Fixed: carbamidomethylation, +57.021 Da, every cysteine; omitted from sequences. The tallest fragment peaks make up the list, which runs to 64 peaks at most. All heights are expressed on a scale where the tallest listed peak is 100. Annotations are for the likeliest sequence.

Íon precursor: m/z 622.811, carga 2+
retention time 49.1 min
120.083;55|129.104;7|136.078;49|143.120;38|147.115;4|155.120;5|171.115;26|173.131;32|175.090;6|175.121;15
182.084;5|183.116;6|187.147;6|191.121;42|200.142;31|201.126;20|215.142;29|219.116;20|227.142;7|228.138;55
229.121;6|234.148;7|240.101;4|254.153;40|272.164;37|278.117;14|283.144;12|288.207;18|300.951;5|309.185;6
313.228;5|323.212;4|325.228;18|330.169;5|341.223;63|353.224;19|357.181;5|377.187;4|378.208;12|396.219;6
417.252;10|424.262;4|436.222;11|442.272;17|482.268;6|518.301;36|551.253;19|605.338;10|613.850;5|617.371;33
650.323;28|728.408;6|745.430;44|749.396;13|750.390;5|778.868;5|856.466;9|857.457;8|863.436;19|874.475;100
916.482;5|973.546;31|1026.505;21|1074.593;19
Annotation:
147.115 → y1+
234.148 → y2+
436.222 → y3+
551.253 → y4+
650.323 → y5+
749.396 → y6+
863.436 → y7+
1026.505 → y8+
219.116 → b2+
129.104 → y1-H2O+
191.121 → a2+
377.187 → int YNV
120.083 → immonium F
136.078 → immonium Y
Proposed sequence: AFYNVVDW[Oxidation]SK
Match probability: 0.75
Next best: something else, 0.25
Measured neutral mass: 1243.607 Da

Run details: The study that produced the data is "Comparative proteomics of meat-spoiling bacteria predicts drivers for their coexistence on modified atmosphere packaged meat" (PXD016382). Conditions of this sample: material: bacterial cells; medium: meat simulation medium; time: exponential growth phase. Protein cleavage by trypsin. Instrument = Q Exactive HF-X; fragmentation = HCD.